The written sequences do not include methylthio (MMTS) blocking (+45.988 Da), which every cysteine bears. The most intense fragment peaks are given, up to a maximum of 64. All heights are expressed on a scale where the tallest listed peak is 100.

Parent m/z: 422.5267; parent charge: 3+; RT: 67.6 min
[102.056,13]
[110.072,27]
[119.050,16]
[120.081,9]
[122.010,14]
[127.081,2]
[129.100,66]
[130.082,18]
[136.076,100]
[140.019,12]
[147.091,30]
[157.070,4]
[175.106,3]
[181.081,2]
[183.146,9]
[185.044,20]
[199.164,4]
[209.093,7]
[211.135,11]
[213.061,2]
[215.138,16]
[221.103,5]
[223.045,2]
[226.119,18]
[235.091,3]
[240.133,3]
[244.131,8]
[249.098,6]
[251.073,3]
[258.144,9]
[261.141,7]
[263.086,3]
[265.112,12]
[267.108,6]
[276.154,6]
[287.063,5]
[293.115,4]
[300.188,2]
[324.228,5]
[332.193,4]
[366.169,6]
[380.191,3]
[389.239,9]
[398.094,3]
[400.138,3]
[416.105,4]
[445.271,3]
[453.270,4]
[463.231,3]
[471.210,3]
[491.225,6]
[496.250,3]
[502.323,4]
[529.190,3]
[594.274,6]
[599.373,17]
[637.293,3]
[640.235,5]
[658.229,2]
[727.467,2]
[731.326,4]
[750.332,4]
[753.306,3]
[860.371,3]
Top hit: YEIEHCLANK
Posterior probability: 99%
Next best: none
Error: +0.2 ppm
Intensity explained: 43%
Neutral mass: 1264.558 Da
Residues whose order the peaks leave open: Y1-E2, A8-K10
Labelled peaks:
- immonium E, 102.056
- immonium H, 110.072
- y1-18, 129.100
- immonium Y, 136.076
- y2-17, 244.131
- b2, 293.115
- y3, 332.193
- y6(2+), 366.169
- internal-IEH, 380.191
- internal-EHC-18, 398.094
- internal-EHC, 416.105
- y4, 445.271
- internal-IEHC, 529.190
- y5, 594.274
- y6, 731.326
- y7, 860.371

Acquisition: The sample was taken from Campylobacter jejuni subsp. jejuni 81116. Conditions of this sample: strain: 81116; genome: CP000814; material: cells; extract: periplasmic proteins (osmotic shock, TCA precipitation); medium: BHI with 5% fetal bovine serum; time: 16-18 h; setting: microaerobic, 37 °C. The digest was prepared with trypsin. MS instrument: Q Exactive.